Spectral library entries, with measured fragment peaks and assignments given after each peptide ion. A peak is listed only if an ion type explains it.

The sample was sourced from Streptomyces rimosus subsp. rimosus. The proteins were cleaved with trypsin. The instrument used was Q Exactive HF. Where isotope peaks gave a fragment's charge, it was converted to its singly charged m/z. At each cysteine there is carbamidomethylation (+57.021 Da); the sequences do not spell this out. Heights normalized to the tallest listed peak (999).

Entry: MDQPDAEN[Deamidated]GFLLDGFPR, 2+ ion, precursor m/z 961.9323
175.1195(124)[y1] 185.0925(52)[PD-CO internal] 187.0723(35)[DA internal] 213.0877(166)[PD internal]
219.0804(46)[a2] 226.1195(78)[QP internal] 244.0934(92)[DQ internal] 247.0756(132)[b2]
255.1460(68)[y2-NH3] 272.1731(203)[y2] 284.1255(196)[PDA internal] 347.1393(56)[a3]
375.1345(193)[b3] 476.2633(776)[y4] 528.1943(98)[PDAEN[Deamidated] internal] 591.2905(200)[y5]
704.3771(185)[y6] 817.4609(175)[y7] 964.5314(141)[y8] 1021.5496(672)[y9]
1118.5647(102)[y10-H2O] 1136.5778(821)[y10] 1247.6169(67)[y11-H2O] 1265.6187(401)[y11]
1336.6587(274)[y12] 1451.6875(180)[y13] 1548.7393(999)[y14] 1658.7842(201)[y15-H2O]
ID confidence: 99%